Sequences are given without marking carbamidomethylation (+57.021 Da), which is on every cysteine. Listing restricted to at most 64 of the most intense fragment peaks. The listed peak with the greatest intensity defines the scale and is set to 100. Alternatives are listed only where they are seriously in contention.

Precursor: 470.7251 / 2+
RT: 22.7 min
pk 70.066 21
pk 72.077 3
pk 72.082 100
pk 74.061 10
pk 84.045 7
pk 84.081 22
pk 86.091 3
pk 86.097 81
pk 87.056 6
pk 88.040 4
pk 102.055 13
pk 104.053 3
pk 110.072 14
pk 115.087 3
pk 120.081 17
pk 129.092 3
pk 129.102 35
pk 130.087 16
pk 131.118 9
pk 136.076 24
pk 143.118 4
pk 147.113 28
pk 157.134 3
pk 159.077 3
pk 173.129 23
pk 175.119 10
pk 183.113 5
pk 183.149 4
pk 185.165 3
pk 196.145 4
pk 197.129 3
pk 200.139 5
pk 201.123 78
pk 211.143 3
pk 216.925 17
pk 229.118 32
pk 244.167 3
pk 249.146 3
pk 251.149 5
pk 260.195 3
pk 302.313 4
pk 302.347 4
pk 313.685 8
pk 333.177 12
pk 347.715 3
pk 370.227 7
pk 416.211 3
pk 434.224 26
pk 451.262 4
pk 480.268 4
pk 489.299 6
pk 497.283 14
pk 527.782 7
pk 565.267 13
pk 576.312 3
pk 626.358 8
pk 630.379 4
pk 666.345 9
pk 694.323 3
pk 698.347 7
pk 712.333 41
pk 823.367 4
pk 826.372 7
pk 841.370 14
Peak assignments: 72.082 = imm(V); 74.061 = imm(T); 84.045 = imm(E-H2O); 84.081 = imm(K-NH3); 102.055 = imm(E); 104.053 = imm(M); 120.081 = imm(F); 129.102 = y1-H2O; 130.087 = y1-NH3; 147.113 = y1; 159.077 = int(TG); 201.123 = a2; 229.118 = b2; 333.177 = y3; 416.211 = y4-H2O; 434.224 = y4; 565.267 = y5; 694.323 = y6-H2O; 712.333 = y6; 823.367 = y7-H2O; 841.370 = y7
Candidate: VEFMTGEK 99%
Formula: C41H65N9O14S; Calculated mass: 939.4372 Da; Precursor mass error: -1.6 ppm; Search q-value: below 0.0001; Source protein: SSU ribosomal protein S28E (QR46_4081, A0A132NQD0); Species: Giardia duodenalis; Order taken from the database: G6-E7

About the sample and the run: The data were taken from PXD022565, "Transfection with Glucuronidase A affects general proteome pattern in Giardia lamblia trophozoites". This one is from Giardia duodenalis assemblage B. Trophozoite pellets lysed in 8 M urea, reduced, alkylated, acetone precipitated, trypsin digested; 500 ng injected in triplicate on EASY-nLC 1000 C18 60 min gradient, Q Exactive HF, top-15 data-dependent acquisition. Peptides were produced with trypsin as the protease. MS2 spectra: HCD, acquired on Q Exactive HF.